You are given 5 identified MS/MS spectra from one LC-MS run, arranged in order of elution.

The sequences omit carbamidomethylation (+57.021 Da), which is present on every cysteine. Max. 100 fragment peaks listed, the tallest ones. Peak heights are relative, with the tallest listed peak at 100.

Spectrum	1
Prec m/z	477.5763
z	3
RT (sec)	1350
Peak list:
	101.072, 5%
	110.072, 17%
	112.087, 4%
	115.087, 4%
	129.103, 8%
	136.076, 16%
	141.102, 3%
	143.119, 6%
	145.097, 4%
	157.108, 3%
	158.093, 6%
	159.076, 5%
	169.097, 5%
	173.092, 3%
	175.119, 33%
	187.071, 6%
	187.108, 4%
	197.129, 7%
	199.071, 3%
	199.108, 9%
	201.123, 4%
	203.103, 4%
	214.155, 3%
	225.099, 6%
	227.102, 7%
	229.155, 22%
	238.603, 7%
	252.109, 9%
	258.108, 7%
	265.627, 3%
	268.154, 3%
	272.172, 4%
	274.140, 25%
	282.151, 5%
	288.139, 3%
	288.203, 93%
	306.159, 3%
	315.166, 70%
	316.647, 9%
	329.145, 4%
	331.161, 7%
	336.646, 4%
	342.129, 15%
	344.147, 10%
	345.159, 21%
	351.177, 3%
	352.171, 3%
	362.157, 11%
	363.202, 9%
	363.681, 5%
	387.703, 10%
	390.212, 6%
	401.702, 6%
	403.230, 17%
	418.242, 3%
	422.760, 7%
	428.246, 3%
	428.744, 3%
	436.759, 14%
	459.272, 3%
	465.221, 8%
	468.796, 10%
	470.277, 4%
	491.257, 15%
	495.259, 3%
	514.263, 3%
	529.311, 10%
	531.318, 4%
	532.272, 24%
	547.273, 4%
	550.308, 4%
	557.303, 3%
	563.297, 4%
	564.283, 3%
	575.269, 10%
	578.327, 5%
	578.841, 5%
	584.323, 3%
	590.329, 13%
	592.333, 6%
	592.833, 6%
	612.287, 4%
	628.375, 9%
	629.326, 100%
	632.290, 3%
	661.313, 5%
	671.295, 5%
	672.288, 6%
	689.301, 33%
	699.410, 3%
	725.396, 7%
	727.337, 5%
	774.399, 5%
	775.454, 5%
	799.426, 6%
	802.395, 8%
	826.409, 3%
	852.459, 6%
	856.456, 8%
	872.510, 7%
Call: SHHNVGGLPEDLR - almost certain
Molecular formula: C60H95N21O20
Backbone bonds with an ion: 11 of 12
Protein's organism: Frankia alni
Matched peaks: 629.326 = y5, 288.203 = y2, 315.166 = y5++, 175.119 = y1, 532.272 = y4, 345.159 = b7++, 403.230 = y3, 110.072 = imm. H, 342.129 = int PED, 362.157 = b3, 575.269 = b5, 344.147 = b3-H2O, 199.108 = int PE-CO, 252.109 = int HN, 316.647 = b6++, 856.456 = y8, 802.395 = b8, 227.102 = int PE, 238.603 = b4++, 158.093 = y1-NH3, 225.099 = b2, 672.288 = b7-NH3, 401.702 = b8++, 799.426 = y7, 774.399 = a8, 671.295 = b7-H2O, 112.087 = imm. R-NH3, 336.646 = b7-NH3++, 547.273 = a5, 288.139 = b5++, 632.290 = b6, 306.159 = y5-H2O++, 351.177 = int HNV, 514.263 = y4-H2O, 157.108 = y1-H2O

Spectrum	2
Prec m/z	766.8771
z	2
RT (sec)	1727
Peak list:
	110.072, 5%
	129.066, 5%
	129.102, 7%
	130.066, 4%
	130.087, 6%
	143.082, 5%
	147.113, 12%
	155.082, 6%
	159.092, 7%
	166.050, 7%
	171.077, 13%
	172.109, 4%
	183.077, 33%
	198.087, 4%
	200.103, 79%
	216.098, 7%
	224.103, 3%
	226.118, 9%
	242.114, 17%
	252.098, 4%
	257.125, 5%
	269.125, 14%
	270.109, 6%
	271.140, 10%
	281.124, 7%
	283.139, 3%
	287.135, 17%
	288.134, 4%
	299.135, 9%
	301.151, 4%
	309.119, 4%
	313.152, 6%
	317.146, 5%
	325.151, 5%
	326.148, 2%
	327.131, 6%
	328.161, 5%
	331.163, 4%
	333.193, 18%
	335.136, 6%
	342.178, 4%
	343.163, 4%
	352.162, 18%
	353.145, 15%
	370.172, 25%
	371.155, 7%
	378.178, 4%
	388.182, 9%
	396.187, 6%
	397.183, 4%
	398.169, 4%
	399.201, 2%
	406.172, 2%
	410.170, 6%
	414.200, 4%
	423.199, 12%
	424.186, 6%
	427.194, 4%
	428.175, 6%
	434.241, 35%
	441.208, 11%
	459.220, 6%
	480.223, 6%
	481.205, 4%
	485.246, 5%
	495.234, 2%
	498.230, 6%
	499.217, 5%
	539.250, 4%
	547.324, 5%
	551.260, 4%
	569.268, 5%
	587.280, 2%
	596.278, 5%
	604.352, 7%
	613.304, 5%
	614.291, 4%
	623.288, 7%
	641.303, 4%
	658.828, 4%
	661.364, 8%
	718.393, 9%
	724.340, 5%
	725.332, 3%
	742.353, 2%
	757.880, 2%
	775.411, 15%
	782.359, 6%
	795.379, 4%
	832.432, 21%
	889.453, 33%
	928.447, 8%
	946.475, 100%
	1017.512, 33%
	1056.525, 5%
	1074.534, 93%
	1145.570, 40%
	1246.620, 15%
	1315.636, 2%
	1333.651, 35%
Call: AQSTAGAGGGGGGGITWK - almost certain
Molecular formula: C64H101N21O23
Backbone bonds with an ion: 16 of 17
Protein's organism: Frankia alni
Matched peaks: 946.475 = y11, 1074.534 = y13, 200.103 = b2, 1145.570 = y14, 434.241 = y3, 1333.651 = y16, 183.077 = b2-NH3, 1017.512 = y12, 889.453 = y10, 370.172 = b4-H2O, 832.432 = y9, 333.193 = y2, 287.135 = b3, 775.411 = y8, 1246.620 = y15, 269.125 = b3-H2O, 147.113 = y1, 441.208 = b5-H2O, 299.135 = int QST-H2O, 718.393 = y7, 388.182 = b4, 661.364 = y6, 216.098 = int QS, 129.102 = y1-H2O, 159.092 = imm. W, 604.352 = y5, 371.155 = b4-NH3, 270.109 = b3-NH3, 498.230 = b6-H2O, 130.087 = y1-NH3, 459.220 = b5, 547.324 = y4, 499.217 = b6-NH3, 317.146 = int QST, 1056.525 = y13-H2O, 257.125 = int AGAG, 569.268 = b7-H2O, 129.066 = int AG, 198.087 = int QS-H2O, 288.134 = int TW, 172.109 = a2, 301.151 = int TAGA, 587.280 = b7, 1315.636 = y16-H2O

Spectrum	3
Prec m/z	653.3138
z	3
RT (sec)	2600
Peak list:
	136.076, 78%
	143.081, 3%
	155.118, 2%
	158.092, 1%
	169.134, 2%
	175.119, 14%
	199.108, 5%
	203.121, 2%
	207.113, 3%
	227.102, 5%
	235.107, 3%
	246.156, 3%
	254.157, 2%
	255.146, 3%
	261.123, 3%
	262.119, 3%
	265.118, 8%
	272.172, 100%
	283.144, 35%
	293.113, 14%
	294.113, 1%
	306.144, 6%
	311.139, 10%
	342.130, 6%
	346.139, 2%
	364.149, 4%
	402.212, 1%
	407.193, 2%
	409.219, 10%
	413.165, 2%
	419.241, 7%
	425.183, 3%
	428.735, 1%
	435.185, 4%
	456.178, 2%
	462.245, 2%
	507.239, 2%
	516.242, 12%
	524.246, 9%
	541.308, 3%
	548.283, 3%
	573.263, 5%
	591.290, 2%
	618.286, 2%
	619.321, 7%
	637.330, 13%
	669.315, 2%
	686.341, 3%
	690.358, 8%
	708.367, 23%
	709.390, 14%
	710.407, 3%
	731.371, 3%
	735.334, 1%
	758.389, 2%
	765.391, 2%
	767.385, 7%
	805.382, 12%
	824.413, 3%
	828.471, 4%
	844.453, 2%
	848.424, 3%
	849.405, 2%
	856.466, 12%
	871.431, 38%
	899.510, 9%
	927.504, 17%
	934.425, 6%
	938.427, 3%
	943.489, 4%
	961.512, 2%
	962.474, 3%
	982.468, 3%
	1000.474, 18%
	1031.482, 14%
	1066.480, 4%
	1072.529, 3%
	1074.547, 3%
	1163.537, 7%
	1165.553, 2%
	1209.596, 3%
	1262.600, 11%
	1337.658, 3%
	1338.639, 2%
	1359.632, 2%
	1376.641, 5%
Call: YFNPVGAHESGLLGEDPR - highly likely
Molecular formula: C87H128N24O28
Backbone bonds with an ion: 12 of 17
Protein's organism: Frankia alni
Matched peaks: 272.172 = y2, 136.076 = imm. Y, 283.144 = a2, 175.119 = y1, 856.466 = y8, 516.242 = y4, 1262.600 = y12-H2O, 311.139 = b2, 767.385 = y15++, 342.130 = int EDP, 573.263 = y5, 943.489 = y9, 824.413 = y16++, 255.146 = y2-NH3, 1337.658 = y13, 686.341 = y6, 1072.529 = y10, 262.119 = int FN, 1209.596 = y11, 425.183 = b3, 591.290 = int PVGAHE, 669.315 = y13++, 462.245 = int PVGAH, 758.389 = y15-H2O++, 428.735 = y8++, 158.092 = y1-NH3
Looks chimeric with: AVVRDPAFAPEDAAEPFR [z=3] - 419.241 = y3, 541.308 = b5, 548.283 = y4, 619.321 = y5, 690.358 = y6, 805.382 = y7, 927.504 = b9, 934.425 = y8, 1031.482 = y9

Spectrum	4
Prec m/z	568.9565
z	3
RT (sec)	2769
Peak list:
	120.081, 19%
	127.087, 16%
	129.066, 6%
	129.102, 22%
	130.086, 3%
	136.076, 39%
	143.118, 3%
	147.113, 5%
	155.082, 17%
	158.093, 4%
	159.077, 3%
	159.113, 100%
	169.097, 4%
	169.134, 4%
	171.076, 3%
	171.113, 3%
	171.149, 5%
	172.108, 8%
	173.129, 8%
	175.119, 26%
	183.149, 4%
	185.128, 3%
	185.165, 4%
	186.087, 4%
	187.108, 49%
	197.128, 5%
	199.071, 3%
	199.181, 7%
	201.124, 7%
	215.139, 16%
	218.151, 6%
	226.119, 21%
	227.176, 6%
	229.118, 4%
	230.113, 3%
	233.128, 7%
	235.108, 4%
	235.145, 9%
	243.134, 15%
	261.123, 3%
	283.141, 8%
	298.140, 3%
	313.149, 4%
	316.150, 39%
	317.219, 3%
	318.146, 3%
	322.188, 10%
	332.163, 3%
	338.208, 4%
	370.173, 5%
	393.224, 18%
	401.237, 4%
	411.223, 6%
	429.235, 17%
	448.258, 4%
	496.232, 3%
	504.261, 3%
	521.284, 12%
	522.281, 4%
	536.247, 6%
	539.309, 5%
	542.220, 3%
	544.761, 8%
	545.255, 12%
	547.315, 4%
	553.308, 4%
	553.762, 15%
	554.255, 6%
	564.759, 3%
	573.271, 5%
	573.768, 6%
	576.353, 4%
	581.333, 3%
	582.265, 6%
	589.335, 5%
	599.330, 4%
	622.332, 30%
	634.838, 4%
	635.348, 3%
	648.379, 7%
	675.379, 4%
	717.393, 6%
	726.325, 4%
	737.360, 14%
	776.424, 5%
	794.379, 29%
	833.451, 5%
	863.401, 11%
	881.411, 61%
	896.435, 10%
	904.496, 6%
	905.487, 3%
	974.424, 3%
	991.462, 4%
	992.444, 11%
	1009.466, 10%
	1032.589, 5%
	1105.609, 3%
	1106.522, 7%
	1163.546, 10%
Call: SVELLGPQSGDTQAFR - almost certain
Molecular formula: C73H117N21O26
Backbone bonds with an ion: 14 of 15
Protein's organism: Frankia alni
Matched peaks: 159.113 = a2, 881.411 = y8, 187.108 = b2, 316.150 = b3, 622.332 = y5, 794.379 = y7, 175.119 = y1, 226.119 = int PQ, 120.081 = imm. F, 393.224 = y3, 429.235 = b4, 155.082 = int GP, 215.139 = int EL-CO, 127.087 = int GP-CO, 243.134 = int EL, 553.762 = y10++, 737.360 = y6, 521.284 = y4, 545.255 = y10-NH3++, 992.444 = y9-NH3, 863.401 = y8-H2O, 1163.546 = y11, 1009.466 = y9, 322.188 = y2, 283.141 = int GPQ, 544.761 = y10-H2O++, 1106.522 = y10, 201.124 = int VE-CO, 199.181 = int LL-CO, 227.176 = int LL, 573.768 = y11-NH3++, 411.223 = b4-H2O, 573.271 = y11-H2O++, 370.173 = int GPQS, 991.462 = y9-H2O, 158.093 = y1-NH3, 401.237 = a4, 169.097 = b2-H2O, 229.118 = int VE, 313.149 = int PQS, 496.232 = y9-H2O++, 230.113 = int TQ, 143.118 = int LG-CO, 171.113 = int LG, 504.261 = y4-NH3, 298.140 = b3-H2O, 581.333 = b6-H2O

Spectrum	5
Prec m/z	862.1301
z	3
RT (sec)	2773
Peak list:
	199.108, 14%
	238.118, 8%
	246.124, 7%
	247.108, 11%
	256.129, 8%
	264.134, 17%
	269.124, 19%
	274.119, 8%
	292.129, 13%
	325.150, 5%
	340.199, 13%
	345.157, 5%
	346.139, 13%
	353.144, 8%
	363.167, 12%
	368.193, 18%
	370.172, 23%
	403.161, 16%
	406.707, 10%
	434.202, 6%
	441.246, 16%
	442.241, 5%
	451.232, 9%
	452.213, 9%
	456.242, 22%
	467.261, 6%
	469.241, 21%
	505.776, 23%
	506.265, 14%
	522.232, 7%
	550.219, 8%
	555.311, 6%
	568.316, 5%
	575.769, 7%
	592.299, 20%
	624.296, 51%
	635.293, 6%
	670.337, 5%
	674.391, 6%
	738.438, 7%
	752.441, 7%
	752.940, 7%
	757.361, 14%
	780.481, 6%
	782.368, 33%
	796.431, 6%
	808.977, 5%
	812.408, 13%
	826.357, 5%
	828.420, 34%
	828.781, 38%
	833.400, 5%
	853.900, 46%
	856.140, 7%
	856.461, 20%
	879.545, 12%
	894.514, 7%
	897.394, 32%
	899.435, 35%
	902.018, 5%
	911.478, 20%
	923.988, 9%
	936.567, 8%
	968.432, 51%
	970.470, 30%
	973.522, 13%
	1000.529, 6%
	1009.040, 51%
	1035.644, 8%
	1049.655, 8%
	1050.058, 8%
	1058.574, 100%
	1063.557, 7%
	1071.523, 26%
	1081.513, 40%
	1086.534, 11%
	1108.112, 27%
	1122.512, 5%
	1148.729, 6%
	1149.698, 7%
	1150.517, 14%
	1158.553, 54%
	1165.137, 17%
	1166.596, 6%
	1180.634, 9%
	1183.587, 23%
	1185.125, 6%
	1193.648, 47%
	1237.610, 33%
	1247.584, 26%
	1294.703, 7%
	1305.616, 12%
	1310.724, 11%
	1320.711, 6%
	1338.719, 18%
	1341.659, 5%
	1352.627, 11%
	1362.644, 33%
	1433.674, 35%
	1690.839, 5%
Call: TPGNVVAVRPLKDGVIADFETTER - almost certain
Molecular formula: C113H186N32O37
Backbone bonds with an ion: 16 of 23
Protein's organism: Frankia alni
Matched peaks: 1058.574 = y19++, 968.432 = y8, 1009.040 = y18++, 1193.648 = y22++, 1081.513 = y9, 782.368 = y6, 1237.610 = y11, 897.394 = y7, 1108.112 = y20++, 370.172 = b4, 469.241 = b5, 856.461 = parent-NH3+++, 269.124 = int PGN, 368.193 = int PGNV, 1165.137 = y21++, 441.246 = a5, 199.108 = b2, 506.265 = y4, 973.522 = y17++, 1352.627 = y12, 451.232 = b5-H2O, 452.213 = b5-NH3, 923.988 = y16++, 353.144 = b4-NH3, 238.118 = b3-H2O, 256.129 = b3, 1050.058 = y19-NH3++, 894.514 = b9, 752.940 = b15++ isotope, 856.140 = parent-H2O+++, 752.441 = b15++, 467.261 = int PGNVV, 635.293 = y5, 1000.529 = y18-NH3++, 1185.125 = y22-NH3++, 674.391 = b13++, 808.977 = b16++, 902.018 = b18++, 568.316 = b6

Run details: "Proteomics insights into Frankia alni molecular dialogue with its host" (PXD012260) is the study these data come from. Biological source: Frankia alni ACN14a. Proteomic profiling of the nitrogen-fixing actinobacterium Frankia alni ACN14a to define proteins involved in its molecular dialogue with its actinorhizal plant host. Conditions of this sample: strain: ACN14a. Enzyme used for proteolysis: trypsin. The experiment used Q Exactive as its mass spectrometer.